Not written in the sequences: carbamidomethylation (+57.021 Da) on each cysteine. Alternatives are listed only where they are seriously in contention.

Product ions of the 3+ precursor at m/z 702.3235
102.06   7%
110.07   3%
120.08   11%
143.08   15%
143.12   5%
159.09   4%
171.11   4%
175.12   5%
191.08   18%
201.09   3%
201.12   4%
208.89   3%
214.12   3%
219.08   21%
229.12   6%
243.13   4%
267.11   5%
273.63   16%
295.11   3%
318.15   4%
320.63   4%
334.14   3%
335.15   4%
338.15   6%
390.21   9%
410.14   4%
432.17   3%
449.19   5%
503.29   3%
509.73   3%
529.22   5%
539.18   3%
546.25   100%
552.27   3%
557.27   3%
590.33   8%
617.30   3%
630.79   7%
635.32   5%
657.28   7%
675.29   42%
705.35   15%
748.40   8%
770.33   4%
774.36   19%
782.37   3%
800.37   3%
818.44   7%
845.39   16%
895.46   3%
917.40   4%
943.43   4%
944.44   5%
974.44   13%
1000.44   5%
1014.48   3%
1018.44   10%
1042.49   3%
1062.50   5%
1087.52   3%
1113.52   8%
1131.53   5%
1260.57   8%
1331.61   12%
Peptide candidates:
#1 SMVWEHFTIEAVEPNCR - secure
Mods: only the fixed ones
Calculated monoisotopic mass: 2103.9506 Da
Precursor neutral mass: 2103.949 Da
Stretches of unproven order: S1-M2, V3-H6
Interpreted peaks:
ion	m/z
immonium E	102.06
immonium H	110.07
immonium F	120.08
internal AV-CO	143.12
immonium W	159.09
internal AV	171.11
y1	175.12
a2	191.08
internal EA	201.09
internal VE-CO	201.12
b2	219.08
internal VE	229.12
internal IE	243.13
internal EH	267.11
y4(2+)	273.63
y2	335.15
y5(2+)	338.15
y3-NH3	432.17
y3	449.19
b8(2+)	509.73
y4-NH3	529.22
y4	546.25
b9-H2O(2+)	557.27
b10(2+)	630.79
y5-H2O	657.28
y5	675.29
b6	770.33
y6	774.36
y7	845.39
b7	917.40
y8	974.44
b8-H2O	1000.44
b8	1018.44
y9	1087.52
b9-H2O	1113.52
b9	1131.53
b10	1260.57
b11	1331.61

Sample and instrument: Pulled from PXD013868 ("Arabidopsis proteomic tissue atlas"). This sample is of Arabidopsis thaliana origin. Recorded for this sample: strain: Columbia-0; genotype: wild type. Proteins were subjected to digestion with trypsin. Instrument: Q Exactive HF; fragmentation: HCD.